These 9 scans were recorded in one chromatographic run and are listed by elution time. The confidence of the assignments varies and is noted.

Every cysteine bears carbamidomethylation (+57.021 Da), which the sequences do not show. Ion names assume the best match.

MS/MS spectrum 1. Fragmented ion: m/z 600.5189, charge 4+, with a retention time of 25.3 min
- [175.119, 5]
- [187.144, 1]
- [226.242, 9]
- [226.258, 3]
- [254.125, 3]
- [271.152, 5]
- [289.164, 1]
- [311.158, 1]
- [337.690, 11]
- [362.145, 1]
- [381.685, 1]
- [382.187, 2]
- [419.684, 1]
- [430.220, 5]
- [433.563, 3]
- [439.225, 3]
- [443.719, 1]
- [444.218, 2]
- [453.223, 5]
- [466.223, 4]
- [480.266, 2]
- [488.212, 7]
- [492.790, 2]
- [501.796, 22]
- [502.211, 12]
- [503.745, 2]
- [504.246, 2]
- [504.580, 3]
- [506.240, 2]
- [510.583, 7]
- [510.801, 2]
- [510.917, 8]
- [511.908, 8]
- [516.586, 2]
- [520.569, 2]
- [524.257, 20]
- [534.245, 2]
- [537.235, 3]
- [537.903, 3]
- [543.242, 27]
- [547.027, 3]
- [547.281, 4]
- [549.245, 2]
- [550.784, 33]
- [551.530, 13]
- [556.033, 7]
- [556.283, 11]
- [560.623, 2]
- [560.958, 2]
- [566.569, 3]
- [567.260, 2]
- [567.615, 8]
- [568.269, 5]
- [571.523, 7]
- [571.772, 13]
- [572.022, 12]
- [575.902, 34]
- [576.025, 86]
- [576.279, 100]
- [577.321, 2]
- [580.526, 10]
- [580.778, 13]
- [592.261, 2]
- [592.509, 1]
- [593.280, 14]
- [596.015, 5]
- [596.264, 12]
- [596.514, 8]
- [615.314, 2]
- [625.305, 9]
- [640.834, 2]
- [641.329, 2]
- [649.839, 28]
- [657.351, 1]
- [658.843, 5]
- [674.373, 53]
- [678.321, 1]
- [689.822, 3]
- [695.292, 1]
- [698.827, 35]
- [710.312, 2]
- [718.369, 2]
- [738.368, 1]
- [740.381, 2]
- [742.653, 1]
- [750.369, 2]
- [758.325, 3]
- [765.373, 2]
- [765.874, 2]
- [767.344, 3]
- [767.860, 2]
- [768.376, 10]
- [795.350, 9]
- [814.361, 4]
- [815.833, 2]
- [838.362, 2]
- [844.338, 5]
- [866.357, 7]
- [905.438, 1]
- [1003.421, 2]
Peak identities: y1 +R (175.12); y4 +PHA (480.27); y5 +P (577.32); y5++ (289.16); y6 +P (674.37); y6++ (337.69); y12++ (698.83); y12+++ (466.22); y13+++ +H (511.91); y15+++ +PF (593.28); y18+++ +PSS(ph) (710.31); b2 +NR (271.15); b7 (866.36); b8 +H (1003.42); b8++ (502.21); b14+++ (575.90); y6-NH3 (657.35); y9-NH3++ (534.25); y12-H3PO4++ (649.84); y12-H2O++ (689.82); y13-H3PO4++ (718.37); b2-NH3 (254.13); b5-H3PO4 (524.26); b6-H3PO4++ (311.16); b7-H3PO4 (768.38); b8-H3PO4 (905.44); b8-H3PO4++ (453.22); b14-H3PO4++ (814.36); a7 (838.36); parent-H3PO4++++ (576.03); parent-H2O++++ (596.02); parent-NH3++++ (596.26); int PFH (382.19); int PSQSR (556.28); parent-H3PO4++++ isotope (576.28); parent-NH3++++ isotope (596.51)
Proposed peptide: NRPSS(ph)PFHPSQSRS(ph)PPPHAR
Chance of being right: 50%
Other candidates: NRPS(ph)SPFHPSQSRS(ph)PPPHAR (confidence 15%); NRPSS(ph)PFHPSQS(ph)RSPPPHAR (confidence 15%); NRPSS(ph)PFHPS(ph)QSRSPPPHAR (confidence 5%); none of these (confidence 15%)
Same sequence; the site is what is uncertain.
Neutral mass: 2398.046 Da

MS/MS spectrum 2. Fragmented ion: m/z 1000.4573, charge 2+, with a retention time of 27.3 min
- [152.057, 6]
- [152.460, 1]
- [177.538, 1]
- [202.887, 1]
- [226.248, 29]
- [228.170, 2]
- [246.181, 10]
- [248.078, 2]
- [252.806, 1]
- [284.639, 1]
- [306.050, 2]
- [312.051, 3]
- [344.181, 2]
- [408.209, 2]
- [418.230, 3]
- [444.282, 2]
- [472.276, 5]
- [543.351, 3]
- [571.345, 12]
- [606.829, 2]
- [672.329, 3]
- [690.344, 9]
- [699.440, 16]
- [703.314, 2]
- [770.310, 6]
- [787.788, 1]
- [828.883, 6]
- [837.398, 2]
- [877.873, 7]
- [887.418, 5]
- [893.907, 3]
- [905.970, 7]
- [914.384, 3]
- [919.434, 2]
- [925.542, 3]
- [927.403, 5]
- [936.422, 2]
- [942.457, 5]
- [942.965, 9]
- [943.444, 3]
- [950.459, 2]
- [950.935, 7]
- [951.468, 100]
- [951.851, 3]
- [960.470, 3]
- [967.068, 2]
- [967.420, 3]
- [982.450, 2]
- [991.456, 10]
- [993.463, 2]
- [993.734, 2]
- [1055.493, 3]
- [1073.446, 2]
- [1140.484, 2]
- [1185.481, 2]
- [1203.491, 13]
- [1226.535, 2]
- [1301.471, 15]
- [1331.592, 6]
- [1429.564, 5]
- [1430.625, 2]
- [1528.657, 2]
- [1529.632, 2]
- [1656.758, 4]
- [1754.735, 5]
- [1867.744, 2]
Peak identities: y2 +VK (246.18); y4 +GD (418.23); y11 (1301.47); y12 +K (1429.56); b4 (472.28); b5 +V (571.35); b6 +K (699.44); b8 +PE (925.54); b15 (1754.74); b15++ (877.87); b16++ +V (927.40); y2-H2O (228.17); y3-NH3 (344.18); y11-H3PO4 (1203.49); y12-H3PO4 (1331.59); y16-H3PO4++ (887.42); b15-H3PO4 (1656.76); b15-H3PO4++ (828.88); a4 (444.28); a5 (543.35); parent-H3PO4++ (951.47); parent-H2O++ (991.46)
Proposed peptide: KTEIVKPESCS(ph)NEGDVK
Chance of being right: 50%
Other candidates: KTEIVKPES(ph)CSNEGDVK (confidence 45%)
Same sequence; the site is what is uncertain.
Neutral mass: 1998.900 Da

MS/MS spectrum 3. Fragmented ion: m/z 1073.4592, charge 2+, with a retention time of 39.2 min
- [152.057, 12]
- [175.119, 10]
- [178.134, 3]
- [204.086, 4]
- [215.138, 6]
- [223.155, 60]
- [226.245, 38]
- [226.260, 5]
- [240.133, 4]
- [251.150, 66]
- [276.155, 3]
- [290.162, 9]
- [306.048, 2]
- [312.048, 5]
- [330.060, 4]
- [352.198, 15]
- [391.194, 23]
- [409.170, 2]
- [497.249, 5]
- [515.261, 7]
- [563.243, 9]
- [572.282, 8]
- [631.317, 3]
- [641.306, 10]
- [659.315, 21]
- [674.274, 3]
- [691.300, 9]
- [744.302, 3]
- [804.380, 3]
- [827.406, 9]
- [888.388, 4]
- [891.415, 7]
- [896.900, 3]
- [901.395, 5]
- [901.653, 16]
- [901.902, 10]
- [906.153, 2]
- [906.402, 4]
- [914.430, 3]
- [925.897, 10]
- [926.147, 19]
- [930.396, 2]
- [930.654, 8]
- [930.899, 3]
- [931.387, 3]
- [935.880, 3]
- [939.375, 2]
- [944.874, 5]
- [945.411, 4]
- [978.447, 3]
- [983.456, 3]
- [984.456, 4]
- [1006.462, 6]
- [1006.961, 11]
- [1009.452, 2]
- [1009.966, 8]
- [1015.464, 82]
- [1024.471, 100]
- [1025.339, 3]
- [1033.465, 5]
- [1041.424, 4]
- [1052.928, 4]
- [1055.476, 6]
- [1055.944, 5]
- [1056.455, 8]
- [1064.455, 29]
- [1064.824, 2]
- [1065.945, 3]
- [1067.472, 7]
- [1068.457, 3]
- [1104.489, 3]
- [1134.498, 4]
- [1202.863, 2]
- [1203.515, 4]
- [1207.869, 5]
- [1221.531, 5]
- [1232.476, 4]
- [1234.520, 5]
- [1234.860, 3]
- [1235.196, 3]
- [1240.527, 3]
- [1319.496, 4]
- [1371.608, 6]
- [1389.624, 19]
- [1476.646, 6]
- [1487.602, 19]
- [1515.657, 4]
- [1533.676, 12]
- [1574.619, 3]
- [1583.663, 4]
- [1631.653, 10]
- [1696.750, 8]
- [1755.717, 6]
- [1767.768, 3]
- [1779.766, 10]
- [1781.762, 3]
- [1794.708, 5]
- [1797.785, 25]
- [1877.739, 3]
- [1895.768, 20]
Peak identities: y1 +R (175.12); y3 +SE (391.19); y5 +GD (563.24); y6 +Q (691.30); y7 +I (804.38); y8 +S (891.42); y9 +S (978.45); y11 +S(ph)S (1232.48); y12 +S (1319.50); y14 +PA (1487.60); y14++ (744.30); y15 +S (1574.62); y16 +G (1631.65); y17 +Y (1794.71); y18 +T (1895.77); b2 +HI (251.15); b3 +T (352.20); b4 +Y (515.26); b5 +G (572.28); b6 +S (659.32); b8 +PA (827.41); b9 +S (914.43); b15 (1583.66); b17 +GD (1755.72); y6-NH3 (674.27); y11-H3PO4 (1134.50); y12-H3PO4 (1221.53); y14-H3PO4 (1389.62); y15-H3PO4 (1476.65); y16-H3PO4 (1533.68); y17-H3PO4 (1696.75); y18-H3PO4 (1797.79); y18-H2O (1877.74); y18-H2O++ (939.38); b4-H2O (497.25); b6-H2O (641.31); b10-H3PO4 (983.46); a2 (223.16); a6 (631.32); parent-H3PO4++ (1024.47); parent-H2O++ (1064.46); int IT (215.14); int TYGS (409.17)
Proposed peptide: HITYGSPASS(ph)SSSIQGDSER
Chance of being right: 50%
Other candidates: HITYGSPASSS(ph)SSIQGDSER (confidence 40%)
Same sequence; the site is what is uncertain.
Neutral mass: 2144.904 Da

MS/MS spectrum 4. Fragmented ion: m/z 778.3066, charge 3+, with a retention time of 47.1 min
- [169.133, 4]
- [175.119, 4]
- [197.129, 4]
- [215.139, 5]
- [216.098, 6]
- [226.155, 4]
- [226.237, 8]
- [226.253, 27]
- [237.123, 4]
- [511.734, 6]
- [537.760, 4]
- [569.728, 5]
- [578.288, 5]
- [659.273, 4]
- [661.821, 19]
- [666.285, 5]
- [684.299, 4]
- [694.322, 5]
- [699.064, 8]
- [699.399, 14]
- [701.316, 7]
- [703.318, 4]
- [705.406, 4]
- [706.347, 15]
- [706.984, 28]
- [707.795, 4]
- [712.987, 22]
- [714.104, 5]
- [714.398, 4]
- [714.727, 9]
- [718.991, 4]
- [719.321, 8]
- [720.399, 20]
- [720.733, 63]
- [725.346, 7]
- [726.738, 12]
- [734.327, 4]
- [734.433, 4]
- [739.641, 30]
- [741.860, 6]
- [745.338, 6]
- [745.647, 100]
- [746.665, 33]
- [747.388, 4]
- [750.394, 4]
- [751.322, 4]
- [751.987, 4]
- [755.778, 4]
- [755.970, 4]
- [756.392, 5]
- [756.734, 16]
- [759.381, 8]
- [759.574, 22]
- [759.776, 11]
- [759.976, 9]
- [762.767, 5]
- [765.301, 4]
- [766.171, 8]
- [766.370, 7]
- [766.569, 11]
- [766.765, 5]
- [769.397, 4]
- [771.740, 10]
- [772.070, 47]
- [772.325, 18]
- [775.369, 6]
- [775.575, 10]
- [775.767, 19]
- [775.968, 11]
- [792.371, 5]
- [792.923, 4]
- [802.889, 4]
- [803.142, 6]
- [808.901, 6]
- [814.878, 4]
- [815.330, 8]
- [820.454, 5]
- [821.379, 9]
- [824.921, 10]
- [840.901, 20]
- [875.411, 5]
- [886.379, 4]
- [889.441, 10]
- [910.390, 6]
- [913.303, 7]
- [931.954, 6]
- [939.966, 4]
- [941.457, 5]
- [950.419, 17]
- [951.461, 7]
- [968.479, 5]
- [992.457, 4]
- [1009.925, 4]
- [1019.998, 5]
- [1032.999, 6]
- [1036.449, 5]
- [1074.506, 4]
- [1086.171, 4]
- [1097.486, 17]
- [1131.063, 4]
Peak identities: y1 +R (175.12); y6 (578.29); y8 +GA (706.35); y9 +D (821.38); y10 +E (950.42); y11 +F (1097.49); y13++ +PK (661.82); b6-H3PO4 (659.27); b8-H3PO4 (913.30); b10-H3PO4++ (569.73); b13-H3PO4++ (765.30); parent-H3PO4+++ (745.65); int GAS (216.10)
Proposed peptide: (pyro)-QFS(ph)HGHSS(ph)PKFEDGASSAGTR
Chance of being right: 35%
Other candidates: (pyro)-QFSHGHS(ph)S(ph)PKFEDGASSAGTR (confidence 30%); (pyro)-QFS(ph)HGHS(ph)SPKFEDGASSAGTR (confidence 20%)
Same sequence; the site is what is uncertain.
Neutral mass: 2331.898 Da

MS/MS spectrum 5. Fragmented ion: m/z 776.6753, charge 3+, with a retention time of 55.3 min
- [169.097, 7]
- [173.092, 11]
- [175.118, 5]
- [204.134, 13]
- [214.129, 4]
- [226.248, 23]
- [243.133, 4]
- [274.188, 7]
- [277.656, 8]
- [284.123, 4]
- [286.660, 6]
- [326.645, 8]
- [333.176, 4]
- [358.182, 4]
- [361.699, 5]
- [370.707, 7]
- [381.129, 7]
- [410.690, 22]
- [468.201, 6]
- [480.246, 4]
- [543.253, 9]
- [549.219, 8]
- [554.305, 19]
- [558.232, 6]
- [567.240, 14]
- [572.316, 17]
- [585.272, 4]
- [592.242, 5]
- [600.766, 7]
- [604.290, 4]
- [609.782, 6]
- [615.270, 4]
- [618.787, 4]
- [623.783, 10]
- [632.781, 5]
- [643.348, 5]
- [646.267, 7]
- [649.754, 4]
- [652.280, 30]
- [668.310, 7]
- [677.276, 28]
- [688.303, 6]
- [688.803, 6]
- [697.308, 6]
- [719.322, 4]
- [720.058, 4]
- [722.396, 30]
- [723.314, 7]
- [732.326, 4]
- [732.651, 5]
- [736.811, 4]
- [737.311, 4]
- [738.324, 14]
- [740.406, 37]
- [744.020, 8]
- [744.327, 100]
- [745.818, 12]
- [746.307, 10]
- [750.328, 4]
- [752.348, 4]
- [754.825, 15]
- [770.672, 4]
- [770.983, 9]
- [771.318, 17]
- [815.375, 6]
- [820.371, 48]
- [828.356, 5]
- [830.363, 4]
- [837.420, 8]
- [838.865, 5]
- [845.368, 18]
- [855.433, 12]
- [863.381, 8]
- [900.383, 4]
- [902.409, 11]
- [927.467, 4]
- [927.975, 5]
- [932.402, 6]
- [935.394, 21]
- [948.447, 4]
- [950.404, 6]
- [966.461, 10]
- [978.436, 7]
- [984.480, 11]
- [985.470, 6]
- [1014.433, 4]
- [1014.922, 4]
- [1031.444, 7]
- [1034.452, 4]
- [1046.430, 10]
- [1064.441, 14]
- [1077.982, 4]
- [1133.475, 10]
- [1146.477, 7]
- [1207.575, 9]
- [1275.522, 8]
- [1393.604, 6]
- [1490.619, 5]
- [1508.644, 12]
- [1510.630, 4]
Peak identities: y1 +R (175.12); y5 (652.28); y5++ (326.65); y6 +A (723.31); y7 +P (820.37); y7++ (410.69); y8 +D (935.39); y8++ (468.20); b2 +GR (214.13); b3 +S(ph) (381.13); b5 +PA (549.22); b6 +Q (677.28); b8 +SV (863.38); b9 +S (950.40); b11 +GG (1064.44); b13++ +SL (632.78); b14 +E (1393.60); b14++ (697.31); b15 +D (1508.64); b15++ (754.83); b17++ +PA (838.87); y3-H3PO4 (358.18); y5-H3PO4 (554.31); y5-H3PO4++ (277.66); y7-H3PO4 (722.40); y7-H3PO4++ (361.70); y8-H3PO4 (837.42); b7-H2O (746.31); b8-H2O (845.37); b9-H2O (932.40); b11-H3PO4 (966.46); b11-H2O (1046.43); b12-H2O (1133.48); b12-H2O++ (567.24); b13-H2O++ (623.78); b14-H2O++ (688.30); b14-NH3++ (688.80); b15-H2O (1490.62); b15-H2O++ (745.82); b17-NH3++ (830.36); parent-H3PO4+++ (744.02); parent-H2O+++ (770.67); parent-NH3+++ (770.98); int PA (169.10); int LE (243.13); int DPA (284.12); parent-NH3+++ isotope (771.32)
Proposed peptide: GRS(ph)PAQSVSGGSLEDPAPVNS(ph)R
Chance of being right: 99%
Other candidates: -
Neutral mass: 2327.004 Da
Order not fixed by the main ion series: G1-R2, P4-A5, S7-V8, S12-L13, P18-S21

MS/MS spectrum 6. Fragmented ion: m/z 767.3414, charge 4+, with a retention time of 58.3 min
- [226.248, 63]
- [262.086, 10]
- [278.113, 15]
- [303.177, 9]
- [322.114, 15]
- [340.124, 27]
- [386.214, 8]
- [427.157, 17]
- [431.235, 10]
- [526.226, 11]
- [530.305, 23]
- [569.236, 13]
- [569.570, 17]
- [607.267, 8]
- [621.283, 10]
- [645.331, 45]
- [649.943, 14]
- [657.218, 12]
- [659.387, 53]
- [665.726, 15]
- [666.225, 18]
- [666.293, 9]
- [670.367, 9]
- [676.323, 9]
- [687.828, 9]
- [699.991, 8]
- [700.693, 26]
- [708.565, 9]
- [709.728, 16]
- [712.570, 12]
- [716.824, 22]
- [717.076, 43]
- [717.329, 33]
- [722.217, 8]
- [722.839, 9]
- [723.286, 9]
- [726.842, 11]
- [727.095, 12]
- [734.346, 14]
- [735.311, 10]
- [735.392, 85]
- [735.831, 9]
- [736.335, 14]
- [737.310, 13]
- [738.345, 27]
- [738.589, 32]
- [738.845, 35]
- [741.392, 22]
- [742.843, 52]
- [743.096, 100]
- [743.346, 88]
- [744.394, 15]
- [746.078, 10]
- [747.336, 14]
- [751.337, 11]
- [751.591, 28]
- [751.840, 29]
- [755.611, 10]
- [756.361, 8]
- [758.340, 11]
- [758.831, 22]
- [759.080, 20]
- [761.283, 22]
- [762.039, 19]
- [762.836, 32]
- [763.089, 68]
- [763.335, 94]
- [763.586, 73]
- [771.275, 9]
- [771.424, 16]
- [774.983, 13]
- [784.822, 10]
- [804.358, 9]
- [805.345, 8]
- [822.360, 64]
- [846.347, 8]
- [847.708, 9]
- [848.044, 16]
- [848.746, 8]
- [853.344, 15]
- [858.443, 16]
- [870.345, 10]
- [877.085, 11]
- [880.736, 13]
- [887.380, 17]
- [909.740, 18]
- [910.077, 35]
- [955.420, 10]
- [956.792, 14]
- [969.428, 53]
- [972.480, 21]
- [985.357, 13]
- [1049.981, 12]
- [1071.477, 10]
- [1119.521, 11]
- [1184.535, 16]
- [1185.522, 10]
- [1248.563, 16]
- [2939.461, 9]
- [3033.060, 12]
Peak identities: y2 +QR (303.18); y3 +Q (431.24); y4 +V (530.31); y5 +D (645.33); y6 +V (744.39); y7 +N (858.44); y8 +N (972.48); y9 +M(ox) (1119.52); y10 +E (1248.56); y21+++ (847.71); y22+++ +V (880.74); y23+++ +S (909.74); y24+++ +H (955.42); y24++++ (716.82); b3 +SDH (340.12); b4 +S (427.16); b5 +V (526.23); b14++ (784.82); b15++ +H (853.34); b15+++ (569.24); b17+++ +IE (649.94); b20+++ +M(ox)NN (774.98); b22+++ +VD (846.35); b3-H2O (322.11); b14-H3PO4++ (735.83); b15-H3PO4++ (804.36); parent-H3PO4++++ (742.84); parent-CH4SO++++ (751.34); parent-H2O++++ (762.84); parent-NH3++++ (763.09); b15+++ isotope (569.57); y24++++ isotope (717.08); y24++++ 2nd isotope (717.33); b14-H3PO4++ isotope (736.34); parent-H3PO4++++ isotope (743.10); parent-H3PO4++++ 2nd isotope (743.35); parent-CH4SO++++ isotope (751.59); parent-CH4SO++++ 2nd isotope (751.84); parent-NH3++++ isotope (763.34); parent-NH3++++ 2nd isotope (763.59); y21+++ isotope (848.04); y23+++ isotope (910.08)
Proposed peptide: SDHSVVS(ph)RPSSSFDHIEM(ox)NNVDVQQR
Chance of being right: 35%
Other candidates: SDHSVVSRPS(ph)SSFDHIEM(ox)NNVDVQQR (confidence 20%); SDHSVVSRPSS(ph)SFDHIEM(ox)NNVDVQQR (confidence 20%); SDHSVVSRPSSS(ph)FDHIEM(ox)NNVDVQQR (confidence 20%)
Same sequence; the site is what is uncertain.
Neutral mass: 3065.336 Da

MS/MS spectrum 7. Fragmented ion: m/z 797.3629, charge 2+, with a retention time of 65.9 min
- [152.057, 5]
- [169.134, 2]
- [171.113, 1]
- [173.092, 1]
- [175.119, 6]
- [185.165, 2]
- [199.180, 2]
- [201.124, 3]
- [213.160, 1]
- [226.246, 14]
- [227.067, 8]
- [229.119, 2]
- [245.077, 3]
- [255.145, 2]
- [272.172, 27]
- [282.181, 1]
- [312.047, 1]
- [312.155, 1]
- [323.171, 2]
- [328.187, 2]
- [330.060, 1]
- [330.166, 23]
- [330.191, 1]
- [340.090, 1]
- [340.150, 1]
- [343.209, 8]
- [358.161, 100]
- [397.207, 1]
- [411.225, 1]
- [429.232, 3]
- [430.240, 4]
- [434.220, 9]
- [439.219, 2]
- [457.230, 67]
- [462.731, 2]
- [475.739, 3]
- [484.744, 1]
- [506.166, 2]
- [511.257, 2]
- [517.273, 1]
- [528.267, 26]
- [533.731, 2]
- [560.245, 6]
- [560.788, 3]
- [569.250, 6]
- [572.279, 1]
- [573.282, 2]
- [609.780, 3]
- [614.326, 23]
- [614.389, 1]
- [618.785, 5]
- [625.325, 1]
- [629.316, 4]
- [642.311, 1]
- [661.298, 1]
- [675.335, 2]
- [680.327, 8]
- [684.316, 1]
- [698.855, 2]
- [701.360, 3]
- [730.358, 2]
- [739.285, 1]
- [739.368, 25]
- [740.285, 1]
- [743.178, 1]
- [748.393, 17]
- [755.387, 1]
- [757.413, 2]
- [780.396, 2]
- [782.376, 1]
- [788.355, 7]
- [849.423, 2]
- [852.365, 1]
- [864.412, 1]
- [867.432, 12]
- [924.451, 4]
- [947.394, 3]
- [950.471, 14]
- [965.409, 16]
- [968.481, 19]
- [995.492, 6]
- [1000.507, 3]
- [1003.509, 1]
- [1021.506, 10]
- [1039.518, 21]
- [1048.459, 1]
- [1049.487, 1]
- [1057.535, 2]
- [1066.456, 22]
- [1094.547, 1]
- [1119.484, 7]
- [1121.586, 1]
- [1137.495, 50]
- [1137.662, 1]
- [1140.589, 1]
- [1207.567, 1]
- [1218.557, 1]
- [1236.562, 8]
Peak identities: y1 +R (175.12); y2 +P (272.17); y3 +A (343.21); y4 +S (430.24); y5 +S (517.27); y6 +P (614.33); y7 +S (701.36); y9 +S(ph)P (965.41); y10 +T (1066.46); y10++ (533.73); y11 +A (1137.50); y11++ (569.25); y12 +V (1236.56); y12++ (618.79); b2 +(ac)-SD (245.08); b3 +L (358.16); b4 +V (457.23); b5 +A (528.27); b6 +T (629.32); y2-NH3 (255.15); y8-H2O (780.40); y9-H3PO4 (867.43); y9-H2O (947.39); y9-H3PO4++ (434.22); y10-H3PO4 (968.48); y10-H3PO4++ (484.74); y11-H3PO4 (1039.52); y11-H2O (1119.48); y11-H2O++ (560.25); y12-H2O (1218.56); y12-H2O++ (609.78); b2-H2O (227.07); b3-H2O (340.15); b4-H2O (439.22); a3 (330.17); a4 (429.23); parent-H2O++ (788.36); int VA (171.11); int AT (173.09); int LV-CO (185.17); int DL-CO (201.12); int LV (213.16); int DL (229.12); int DLV (328.19); int ATS(ph) (340.09)
Proposed peptide: (ac)-SDLVATS(ph)PSPSSAPR
Chance of being right: 95%
Other candidates: -
Neutral mass: 1592.711 Da
Order not fixed by the main ion series: S1-D2, S7-P8

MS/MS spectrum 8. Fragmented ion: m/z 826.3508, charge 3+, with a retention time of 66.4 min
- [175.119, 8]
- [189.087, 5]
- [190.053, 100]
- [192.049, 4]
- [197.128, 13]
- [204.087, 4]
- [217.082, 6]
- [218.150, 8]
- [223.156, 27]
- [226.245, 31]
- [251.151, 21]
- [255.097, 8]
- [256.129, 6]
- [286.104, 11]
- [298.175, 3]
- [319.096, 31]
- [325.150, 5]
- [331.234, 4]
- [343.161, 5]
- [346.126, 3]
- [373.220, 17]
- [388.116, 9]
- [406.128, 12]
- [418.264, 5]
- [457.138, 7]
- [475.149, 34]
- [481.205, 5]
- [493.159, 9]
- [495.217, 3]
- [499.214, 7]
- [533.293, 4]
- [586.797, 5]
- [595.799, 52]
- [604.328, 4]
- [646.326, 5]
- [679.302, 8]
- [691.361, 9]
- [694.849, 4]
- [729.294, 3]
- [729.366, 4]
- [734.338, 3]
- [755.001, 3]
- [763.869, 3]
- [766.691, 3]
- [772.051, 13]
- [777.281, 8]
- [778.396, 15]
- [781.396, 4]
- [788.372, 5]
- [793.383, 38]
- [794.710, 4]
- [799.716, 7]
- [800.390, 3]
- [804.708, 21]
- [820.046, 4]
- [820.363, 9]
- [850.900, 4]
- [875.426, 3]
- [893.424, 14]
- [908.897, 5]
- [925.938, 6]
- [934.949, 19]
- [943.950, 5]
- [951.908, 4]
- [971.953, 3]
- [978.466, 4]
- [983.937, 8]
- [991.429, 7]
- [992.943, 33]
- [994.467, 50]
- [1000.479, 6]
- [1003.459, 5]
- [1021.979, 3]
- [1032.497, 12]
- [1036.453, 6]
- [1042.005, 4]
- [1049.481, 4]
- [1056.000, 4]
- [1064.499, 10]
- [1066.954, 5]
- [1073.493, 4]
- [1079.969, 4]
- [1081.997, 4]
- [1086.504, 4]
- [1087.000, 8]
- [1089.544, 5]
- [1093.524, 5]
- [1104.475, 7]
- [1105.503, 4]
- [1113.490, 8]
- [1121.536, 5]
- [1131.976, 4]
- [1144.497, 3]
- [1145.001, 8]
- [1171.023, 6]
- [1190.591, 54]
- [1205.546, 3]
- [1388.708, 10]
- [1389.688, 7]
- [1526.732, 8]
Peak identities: y2 +AK (218.15); y3 +L (331.23); y4 +S (418.26); y5 +D (533.29); y6 +A (604.33); y7 +S (691.36); y8 +S (778.40); y9 +D (893.42); y10 +T (994.47); y12 +PV (1190.59); y12++ (595.80); y13++ +T (646.33); y14++ +P (694.85); y18++ (908.90); y20++ +PA (992.94); y21++ +S (1036.45); y22++ +S (1079.97); y23++ +E (1144.50); b1 +(ac)-M(ox) (190.05); b2 +E (319.10); b3 +S (406.13); b4 +S (493.16); y12-H2O++ (586.80); y15-H3PO4++ (729.37); y20-H3PO4++ (943.95); y20-H2O++ (983.94); b2-CH4SO (255.10); b3-H2O (388.12); b4-H2O (475.15); int ES-CO (189.09); int PV (197.13); int ES (217.08); int SPA (256.13); int TPV (298.18); int SSPA (343.16); y23++ isotope (1145.00)
Proposed peptide: (ac)-M(ox)ESSPASSSS(ph)PTPVTDSSADSLAK
Chance of being right: 75%
Other candidates: (ac)-M(ox)ESSPASS(ph)SSPTPVTDSSADSLAK (confidence 10%); (ac)-M(ox)ESSPASSS(ph)SPTPVTDSSADSLAK (confidence 5%); (ac)-M(ox)ESSPAS(ph)SSSPTPVTDSSADSLAK (confidence 5%)
Same sequence; the site is what is uncertain.
Neutral mass: 2476.031 Da

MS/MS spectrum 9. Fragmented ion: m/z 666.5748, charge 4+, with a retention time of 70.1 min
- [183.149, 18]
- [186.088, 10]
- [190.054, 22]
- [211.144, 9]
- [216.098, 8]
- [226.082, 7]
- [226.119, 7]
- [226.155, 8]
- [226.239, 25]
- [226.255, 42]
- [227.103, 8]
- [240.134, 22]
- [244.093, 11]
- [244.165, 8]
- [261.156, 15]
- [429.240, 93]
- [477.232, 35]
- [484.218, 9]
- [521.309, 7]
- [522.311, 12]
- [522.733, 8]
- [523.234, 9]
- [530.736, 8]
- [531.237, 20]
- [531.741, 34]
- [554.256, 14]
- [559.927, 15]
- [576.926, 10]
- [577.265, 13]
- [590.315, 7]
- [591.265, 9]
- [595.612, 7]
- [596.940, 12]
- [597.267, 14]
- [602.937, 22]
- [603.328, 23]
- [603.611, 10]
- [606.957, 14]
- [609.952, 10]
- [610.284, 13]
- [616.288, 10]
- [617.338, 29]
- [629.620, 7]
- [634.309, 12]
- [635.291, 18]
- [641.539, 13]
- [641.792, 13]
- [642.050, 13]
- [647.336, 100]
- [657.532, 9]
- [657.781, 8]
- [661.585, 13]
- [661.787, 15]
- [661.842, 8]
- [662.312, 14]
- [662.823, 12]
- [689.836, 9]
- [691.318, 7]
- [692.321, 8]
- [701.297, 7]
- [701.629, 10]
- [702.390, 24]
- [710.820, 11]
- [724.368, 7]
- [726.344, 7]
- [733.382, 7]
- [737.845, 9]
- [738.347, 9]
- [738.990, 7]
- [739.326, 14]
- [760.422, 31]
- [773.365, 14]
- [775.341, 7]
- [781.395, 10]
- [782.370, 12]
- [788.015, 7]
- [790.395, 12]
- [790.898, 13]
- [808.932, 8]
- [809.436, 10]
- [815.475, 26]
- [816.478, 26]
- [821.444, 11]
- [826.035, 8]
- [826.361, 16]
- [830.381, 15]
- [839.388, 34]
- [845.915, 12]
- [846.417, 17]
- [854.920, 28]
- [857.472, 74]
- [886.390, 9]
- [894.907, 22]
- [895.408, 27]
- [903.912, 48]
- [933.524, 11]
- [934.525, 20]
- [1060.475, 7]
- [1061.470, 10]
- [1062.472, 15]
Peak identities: y2 +NK (261.16); y4 +SE (477.23); y5 +I (590.32); y6 +G (647.34); y7 +L (760.42); y8 +P (857.47); y8++ (429.24); y13++ (724.37); y23++++ (634.31); b13+++ (484.22); b14++ +L (782.37); b15++ +N (839.39); b15+++ (559.93); b16++ +E (903.91); b16+++ (602.94); b17+++ +P (635.29); b2-H2O (240.13); b14-H3PO4++ (733.38); b14-H2O++ (773.37); b15-H3PO4++ (790.40); b15-H2O++ (830.38); b16-H3PO4++ (854.92); b16-H2O++ (894.91); parent-NH3++++ (662.31); int PL-CO (183.15); int PL (211.14); int NE-CO (216.10); int NE-H2O (226.08); int KP (226.16); int EP (227.10); int NE (244.09); b15-H3PO4++ isotope (790.90); b16-H2O++ isotope (895.41)
Proposed peptide: EKPKVS(ph)GSEHGFSLNEPLGISENK
Chance of being right: 50%
Other candidates: EKPKVSGS(ph)EHGFSLNEPLGISENK (confidence 25%); EKPKVSGSEHGFS(ph)LNEPLGISENK (confidence 15%)
Same sequence; the site is what is uncertain.
Neutral mass: 2662.270 Da

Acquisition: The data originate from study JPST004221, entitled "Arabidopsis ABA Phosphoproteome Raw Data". Material from Arabidopsis thaliana was analysed. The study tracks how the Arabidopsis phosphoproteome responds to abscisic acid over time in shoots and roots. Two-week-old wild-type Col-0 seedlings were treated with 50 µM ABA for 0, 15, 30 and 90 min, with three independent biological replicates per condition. Digestion: trypsin. The spectra come from Q Exactive, and fragmentation was by HCD.